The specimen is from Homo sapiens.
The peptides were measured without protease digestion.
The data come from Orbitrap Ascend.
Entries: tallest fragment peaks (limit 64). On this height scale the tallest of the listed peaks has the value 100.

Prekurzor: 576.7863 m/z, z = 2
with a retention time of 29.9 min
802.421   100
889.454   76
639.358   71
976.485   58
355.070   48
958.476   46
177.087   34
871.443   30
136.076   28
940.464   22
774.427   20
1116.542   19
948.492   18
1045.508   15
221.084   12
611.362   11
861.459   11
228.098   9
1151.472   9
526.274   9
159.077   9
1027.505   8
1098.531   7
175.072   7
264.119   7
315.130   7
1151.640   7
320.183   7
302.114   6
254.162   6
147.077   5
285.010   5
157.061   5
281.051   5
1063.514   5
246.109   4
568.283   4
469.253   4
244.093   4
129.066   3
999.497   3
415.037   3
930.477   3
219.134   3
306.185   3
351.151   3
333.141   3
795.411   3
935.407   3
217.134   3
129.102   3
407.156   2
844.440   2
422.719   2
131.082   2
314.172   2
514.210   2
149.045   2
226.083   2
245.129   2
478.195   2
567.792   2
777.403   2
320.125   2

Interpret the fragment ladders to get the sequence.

The precursor has m/z 576.7863 and charge 2+, which gives a neutral mass of 1151.558 Da.

y series, read from the C-terminus, starting from water plus a proton (19.018):
y2 177.087: +158.069 = a gap that could be A + S, or G + T
y3 264.119: +87.032 = S
y4 351.151: +87.032 = S
y5 514.210: +163.059 = Y
From the final y ion to the full peptide (MH+): 638.36 = residues left unassigned

b fragments, read from the N-terminus, starting with one proton (1.007):
b2 254.162: +253.155 = a gap that could be P + R
b4 469.253: +215.091 = a gap that could be N + T, or Q + S
b5 526.274: +57.021 = G
b6 639.358: +113.084 = L/I
b7 802.421: +163.063 = Y
b8 889.454: +87.033 = S
b9 976.485: +87.031 = S
b10 1063.514: +87.029 = S
Going from the last b ion to the whole peptide (MH+ minus water): 71.04 = A

These steps get as far as {253.155}{215.091}GLYSSSA, leaving the gaps open. L is written for L/I.

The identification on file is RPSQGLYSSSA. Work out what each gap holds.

RP accounts for the 253.155 gap (calc. 253.154).
SQ accounts for the 215.091 gap (calc. 215.091).
Whole peptide: calculated 1151.557 Da, measured 1151.558.

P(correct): 0.99
Assignments: 136.08 (Imm-Y), 147.08 (int SS-28), 157.06 (int SS-18), 159.08 (y2-18), 175.07 (int SS), 177.09 (y2), 246.11 (y3-18), 254.16 (b2), 264.12 (y3), 320.18 (b6(2+)), 333.14 (y4-18), 351.15 (y4), 469.25 (b4), 514.21 (y5), 526.27 (b5), 611.36 (a6), 639.36 (b6), 774.43 (a7), 802.42 (b7), 861.46 (a8), 871.44 (b8-18), 889.45 (b8), 948.49 (a9), 958.48 (b9-18), 976.49 (b9), 1045.51 (b10-18), 1063.51 (b10)